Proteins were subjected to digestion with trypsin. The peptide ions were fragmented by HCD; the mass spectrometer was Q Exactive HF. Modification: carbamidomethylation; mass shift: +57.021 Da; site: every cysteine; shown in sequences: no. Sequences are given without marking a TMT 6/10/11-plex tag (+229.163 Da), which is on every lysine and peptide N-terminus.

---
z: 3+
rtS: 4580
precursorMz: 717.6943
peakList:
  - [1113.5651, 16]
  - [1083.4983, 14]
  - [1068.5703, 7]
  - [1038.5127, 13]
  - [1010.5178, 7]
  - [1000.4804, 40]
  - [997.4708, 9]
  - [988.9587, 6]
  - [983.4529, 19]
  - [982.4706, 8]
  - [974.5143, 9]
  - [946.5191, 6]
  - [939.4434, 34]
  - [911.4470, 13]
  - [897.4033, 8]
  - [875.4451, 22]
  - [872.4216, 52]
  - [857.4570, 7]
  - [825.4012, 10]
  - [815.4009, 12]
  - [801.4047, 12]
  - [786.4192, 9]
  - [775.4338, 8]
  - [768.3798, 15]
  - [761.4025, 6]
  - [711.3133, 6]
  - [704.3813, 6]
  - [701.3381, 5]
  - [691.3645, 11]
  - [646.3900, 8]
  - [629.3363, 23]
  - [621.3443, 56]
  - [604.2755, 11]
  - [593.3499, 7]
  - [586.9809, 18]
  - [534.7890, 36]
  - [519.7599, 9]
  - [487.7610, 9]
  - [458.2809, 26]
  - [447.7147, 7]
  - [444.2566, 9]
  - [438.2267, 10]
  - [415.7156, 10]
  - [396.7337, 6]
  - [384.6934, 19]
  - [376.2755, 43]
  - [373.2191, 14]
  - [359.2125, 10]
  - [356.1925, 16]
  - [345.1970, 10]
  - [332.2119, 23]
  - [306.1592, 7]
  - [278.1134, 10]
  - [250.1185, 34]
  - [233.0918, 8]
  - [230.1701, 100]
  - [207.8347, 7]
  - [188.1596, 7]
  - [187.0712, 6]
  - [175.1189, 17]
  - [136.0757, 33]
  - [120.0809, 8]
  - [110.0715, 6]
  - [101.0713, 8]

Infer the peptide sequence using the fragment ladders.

For precursor m/z 717.6943 and charge 3+: neutral mass 2150.061 Da.

y ions, from the C-terminus, starting at water plus a proton (19.018):
y1 175.1189: +156.1011 = R
y3 373.2191: +198.1002 = maybe P + T; order not shown
y4 444.2566: +71.0375 = A
y6 629.3363: +185.0797 = maybe A + N, or G + Q; order not shown
y(n) 815.4009: +186.0646 = maybe W, or A + D, or E + G; order not shown
y(n) 872.4216: +57.0207 = G
y(n) 1000.4804: +128.0588 = Q
y(n) 1113.5651: +113.0847 = L/I
Last y ion to whole peptide (MH+): 1037.50 = an unassigned stretch

With a proton (1.007) as the starting point, the b ladder from the N-terminus reads:
b1 359.2125: +358.2052 = E with the terminal +229.16
b2 458.2809: +99.0684 = V
b3 621.3443: +163.0634 = Y
b4 768.3798: +147.0355 = M(+15.99)
b5 825.4012: +57.0214 = G
b6 939.4434: +114.0422 = N
b7 1038.5127: +99.0693 = V

Partial sequence: EVYM(+15.99)GNVLQG[gap 186.0646][gap 185.0797]A[gap 198.1002]R. Any L could be I.

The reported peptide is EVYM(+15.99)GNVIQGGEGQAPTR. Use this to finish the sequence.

186.0646 = GE (calculated 186.064)
185.0797 = GQ (calculated 185.080)
198.1002 = PT (calculated 198.100)
Whole peptide: calculated 2150.063 Da, measured 2150.061.

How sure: 99%
Labelled peaks:
101.07	Imm-Q
136.08	Imm-Y
175.12	y1
187.07	int(GE)
230.17	whole tag
356.19	y3-NH3
359.21	b1
373.22	y3
444.26	y4
458.28	b2
593.35	a3
621.34	b3
629.34	y6
704.38	b4-CH4SO
761.40	b5-CH4SO
768.38	b4
815.40	y8
825.40	b5
872.42	y9
875.45	b6-CH4SO
911.45	a6
939.44	b6
974.51	b7-CH4SO
982.47	y10-H2O
983.45	y10-NH3
1000.48	y10
1010.52	a7
1038.51	b7
1113.57	y11